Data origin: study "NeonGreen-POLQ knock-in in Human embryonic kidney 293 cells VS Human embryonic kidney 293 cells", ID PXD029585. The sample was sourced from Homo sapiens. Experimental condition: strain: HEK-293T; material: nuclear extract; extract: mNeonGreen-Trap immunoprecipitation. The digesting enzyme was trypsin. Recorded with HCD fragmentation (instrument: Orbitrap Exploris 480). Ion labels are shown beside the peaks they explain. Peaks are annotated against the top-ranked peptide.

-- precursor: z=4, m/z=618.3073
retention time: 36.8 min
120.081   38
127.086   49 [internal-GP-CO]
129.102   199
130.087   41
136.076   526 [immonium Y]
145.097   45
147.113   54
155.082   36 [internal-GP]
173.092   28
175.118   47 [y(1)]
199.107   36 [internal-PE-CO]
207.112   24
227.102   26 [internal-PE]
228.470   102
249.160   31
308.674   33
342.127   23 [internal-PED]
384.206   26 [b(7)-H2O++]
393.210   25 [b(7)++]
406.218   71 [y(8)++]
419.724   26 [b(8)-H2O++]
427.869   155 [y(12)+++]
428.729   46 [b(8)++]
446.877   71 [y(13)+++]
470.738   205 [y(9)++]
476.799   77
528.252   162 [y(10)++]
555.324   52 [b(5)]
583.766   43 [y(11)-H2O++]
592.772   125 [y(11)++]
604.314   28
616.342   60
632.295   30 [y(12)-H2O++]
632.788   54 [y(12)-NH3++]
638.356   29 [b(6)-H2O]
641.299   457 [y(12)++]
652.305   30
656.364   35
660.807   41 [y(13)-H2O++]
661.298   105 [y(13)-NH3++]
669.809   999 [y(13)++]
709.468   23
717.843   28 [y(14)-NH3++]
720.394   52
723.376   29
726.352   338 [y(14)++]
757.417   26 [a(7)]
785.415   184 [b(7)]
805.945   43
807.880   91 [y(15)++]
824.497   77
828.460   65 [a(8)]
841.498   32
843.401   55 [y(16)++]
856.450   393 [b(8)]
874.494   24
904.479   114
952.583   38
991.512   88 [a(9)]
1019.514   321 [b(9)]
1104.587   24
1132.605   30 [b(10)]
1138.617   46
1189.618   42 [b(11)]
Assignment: GRIVETEAYLGPEDEAAHSRGGR, probability 0.99
Modifications: none
Molecular formula: C103H164N34O37
Calculated mass: 2469.1997 Da
Error: +0.2 ppm
Matched intensity: 79%
Backbone bonds with an ion: 11 of 22
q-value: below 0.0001
Organism: Homo sapiens
Residues whose order the peaks leave open: G1-E5, T6-E7, A16-G22